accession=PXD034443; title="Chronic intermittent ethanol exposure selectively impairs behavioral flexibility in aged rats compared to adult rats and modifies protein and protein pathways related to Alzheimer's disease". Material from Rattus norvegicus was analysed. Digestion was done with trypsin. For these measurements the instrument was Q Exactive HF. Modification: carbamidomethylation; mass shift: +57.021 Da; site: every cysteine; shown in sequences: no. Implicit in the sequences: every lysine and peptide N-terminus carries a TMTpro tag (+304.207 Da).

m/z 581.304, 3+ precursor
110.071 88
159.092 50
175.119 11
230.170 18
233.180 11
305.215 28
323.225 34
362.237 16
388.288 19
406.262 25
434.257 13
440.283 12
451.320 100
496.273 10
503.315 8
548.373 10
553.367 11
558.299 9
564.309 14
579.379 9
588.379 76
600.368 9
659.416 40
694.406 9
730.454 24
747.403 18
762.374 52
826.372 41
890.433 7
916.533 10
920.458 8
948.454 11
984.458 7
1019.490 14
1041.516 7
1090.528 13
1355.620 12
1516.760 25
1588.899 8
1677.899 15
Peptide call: GW(ox)M(ox)DWAAHK
Est. probability: 0.90
Formula: C67[13C]14H118N16[15N]4O20S | Calculated monoisotopic mass: 1740.8903 Da | Matched intensity: 64% | Bond coverage: 7 of 8 | Protein's organism: Rattus norvegicus | Observed mass: 1740.890 Da | Order taken from the database: M3-D4
Peaks accounted for: y_1 at 451.320 | y_2 at 588.379 | y_3 at 659.416 | y_4 at 730.454 | y_5 at 916.533 | b_1 at 362.237 | b_2 at 564.309 | b_4 at 826.372 | b_4-CH4SO at 762.374 | b_5-CH4SO at 948.454 | b_6-CH4SO at 1019.490 | b_7-CH4SO at 1090.528 | Imm-H at 110.071 | Imm-W at 159.092 | tag ion at 305.215